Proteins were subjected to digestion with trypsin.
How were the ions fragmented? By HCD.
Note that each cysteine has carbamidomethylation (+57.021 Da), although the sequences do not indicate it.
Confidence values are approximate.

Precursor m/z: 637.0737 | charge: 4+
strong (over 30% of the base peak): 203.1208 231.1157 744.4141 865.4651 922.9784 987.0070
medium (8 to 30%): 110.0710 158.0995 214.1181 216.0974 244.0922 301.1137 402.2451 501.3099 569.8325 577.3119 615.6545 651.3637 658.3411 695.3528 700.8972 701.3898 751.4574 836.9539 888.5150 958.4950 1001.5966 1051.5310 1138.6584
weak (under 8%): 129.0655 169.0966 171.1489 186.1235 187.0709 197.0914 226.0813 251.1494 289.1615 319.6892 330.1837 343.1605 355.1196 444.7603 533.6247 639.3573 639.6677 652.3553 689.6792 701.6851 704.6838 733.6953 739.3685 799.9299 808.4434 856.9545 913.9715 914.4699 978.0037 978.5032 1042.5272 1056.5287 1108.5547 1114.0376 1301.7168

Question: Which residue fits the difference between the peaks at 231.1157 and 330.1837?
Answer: The gap equals 99.0680 and corresponds to valine (V), which has a residue mass of 99.0684.

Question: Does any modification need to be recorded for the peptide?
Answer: No, none to report.

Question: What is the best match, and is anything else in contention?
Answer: MVVNEGADGGQSVYHIHLHVLGGR
Est. probability: 0.99
Runners-up: n/a

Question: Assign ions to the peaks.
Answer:
110.0710: immonium H
129.0655: internal GA
186.1235: internal VN-CO
187.0709: internal EG
203.1208: a2
214.1181: internal VN
216.0974: internal QS
226.0813: internal NE-H2O
231.1157: b2
244.0922: internal NE
251.1494: internal HI
289.1615: y3
301.1137: internal NEG
319.6892: y6++
330.1837: b3
343.1605: internal VNE
402.2451: y4
444.7603: y8++
501.3099: y5
569.8325: y10++
577.3119: y16+++
615.6545: y17+++
651.3637: y11++
658.3411: y19+++
700.8972: y12++
739.3685: y21+++
744.4141: y13++
751.4574: y7
799.9299: y14-NH3++
808.4434: y14++
836.9539: y15++
856.9545: y16-NH3++
865.4651: y16++
888.5150: y8
913.9715: y17-H2O++
914.4699: y17-NH3++
922.9784: y17++
958.4950: y18++
978.0037: y19-H2O++
978.5032: y19-H2O++ isotope
987.0070: y19++
1001.5966: y9
1042.5272: y20-H2O++
1051.5310: y20++
1108.5547: y21++
1138.6584: y10
1301.7168: y11

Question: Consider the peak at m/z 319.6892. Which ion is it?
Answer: Peak at m/z 319.6892, assigned y6++: the last 6 residues (HVLGGR), charge 2+.

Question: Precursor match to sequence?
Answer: A theoretical m/z of 637.0737 puts the error at 0.0 ppm.